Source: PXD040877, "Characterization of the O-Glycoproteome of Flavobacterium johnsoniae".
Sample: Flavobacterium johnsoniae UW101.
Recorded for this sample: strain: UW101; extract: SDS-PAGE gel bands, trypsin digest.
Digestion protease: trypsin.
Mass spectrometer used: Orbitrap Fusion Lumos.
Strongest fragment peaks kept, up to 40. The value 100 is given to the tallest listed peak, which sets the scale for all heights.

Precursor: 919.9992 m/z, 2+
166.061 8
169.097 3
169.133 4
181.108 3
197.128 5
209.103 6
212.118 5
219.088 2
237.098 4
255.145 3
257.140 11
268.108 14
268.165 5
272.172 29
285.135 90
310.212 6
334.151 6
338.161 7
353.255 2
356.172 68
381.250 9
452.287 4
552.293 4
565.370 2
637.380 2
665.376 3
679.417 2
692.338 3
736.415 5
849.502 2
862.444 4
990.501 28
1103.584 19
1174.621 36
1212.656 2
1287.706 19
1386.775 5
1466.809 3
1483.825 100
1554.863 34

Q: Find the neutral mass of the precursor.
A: In daltons, 1837.984, from (m/z − 1.00728) × 2.

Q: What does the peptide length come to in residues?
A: 18 amino acid residues.

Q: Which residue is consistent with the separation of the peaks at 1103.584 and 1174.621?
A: Delta = 71.037; match: alanine (A) (residue mass 71.037).

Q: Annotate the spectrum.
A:
- 169.097: internal AP
- 169.133: internal PV-CO
- 181.108: internal HA-CO
- 197.128: internal PV
- 209.103: internal HA
- 255.145: y2-NH3
- 257.140: a2
- 268.165: internal APV
- 272.172: y2
- 285.135: b2
- 310.212: internal PVI
- 338.161: b3-H2O
- 356.172: b3
- 381.250: internal APVI
- 552.293: b5
- 565.370: internal PVIAIA
- 637.380: a6
- 665.376: b6
- 692.338: y6
- 736.415: b7
- 849.502: b8
- 862.444: y8
- 990.501: y10
- 1103.584: y11
- 1174.621: y12
- 1287.706: y13
- 1386.775: y14
- 1466.809: y15-NH3
- 1483.825: y15
- 1554.863: y16

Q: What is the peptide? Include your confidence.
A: FHAPVIAIAGGLGSFEPR - 0.99

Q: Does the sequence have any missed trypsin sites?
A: Zero.

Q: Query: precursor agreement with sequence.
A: The expected m/z is 919.9992, making the error 0.0 ppm.

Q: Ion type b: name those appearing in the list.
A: b2, b3, b5, b6, b7 and b8.